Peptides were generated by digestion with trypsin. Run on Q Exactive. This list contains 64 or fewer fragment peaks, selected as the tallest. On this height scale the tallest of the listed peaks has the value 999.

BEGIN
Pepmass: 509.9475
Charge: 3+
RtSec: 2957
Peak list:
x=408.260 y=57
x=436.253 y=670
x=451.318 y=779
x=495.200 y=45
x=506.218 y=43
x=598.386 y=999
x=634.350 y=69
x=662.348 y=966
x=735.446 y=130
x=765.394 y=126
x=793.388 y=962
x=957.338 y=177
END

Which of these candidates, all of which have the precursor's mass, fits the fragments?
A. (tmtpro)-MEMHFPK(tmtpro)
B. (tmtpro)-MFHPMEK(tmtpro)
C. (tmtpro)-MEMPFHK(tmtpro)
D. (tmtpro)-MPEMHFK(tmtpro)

D, sequence (tmtpro)-MPEMHFK(tmtpro).

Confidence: 0.99
Peak identities: a1 408.260, b1 436.253, y1 451.318, internal PEMH 495.200, y2 598.386, a3 634.350, b3 662.348, y3 735.446, a4 765.394, b4 793.388